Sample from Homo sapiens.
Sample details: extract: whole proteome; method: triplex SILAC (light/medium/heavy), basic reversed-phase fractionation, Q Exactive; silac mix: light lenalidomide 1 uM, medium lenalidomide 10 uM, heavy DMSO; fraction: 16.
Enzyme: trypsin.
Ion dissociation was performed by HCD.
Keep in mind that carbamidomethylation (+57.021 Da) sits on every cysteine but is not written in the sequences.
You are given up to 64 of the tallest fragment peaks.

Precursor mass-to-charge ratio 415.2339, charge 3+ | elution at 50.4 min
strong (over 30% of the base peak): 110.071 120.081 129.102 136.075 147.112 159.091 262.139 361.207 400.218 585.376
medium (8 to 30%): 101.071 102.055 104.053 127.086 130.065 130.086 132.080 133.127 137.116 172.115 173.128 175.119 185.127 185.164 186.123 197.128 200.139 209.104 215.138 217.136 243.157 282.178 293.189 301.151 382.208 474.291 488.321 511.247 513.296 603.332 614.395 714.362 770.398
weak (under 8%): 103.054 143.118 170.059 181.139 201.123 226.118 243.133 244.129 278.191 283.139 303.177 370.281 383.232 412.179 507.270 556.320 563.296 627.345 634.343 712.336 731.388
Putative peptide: N(deam)GKVIQEIVDK
Confidence in the match: 99%
Theoretical neutral mass: 1242.6820 Da
Neutral mass: 1242.680 Da
Fragment matches:
129.102: y1-H2O
262.139: y2
361.207: y3
147.112: y1
400.218: b4
603.332: y5
513.296: b5
474.291: y4
130.086: y1-NH3
101.071: imm(Q)
102.055: imm(E)
714.362: y6-NH3
382.208: b4-H2O
770.398: b7
301.151: b3
283.139: b3-H2O
244.129: y2-H2O
556.320: y10-NH3(2+)
731.388: y6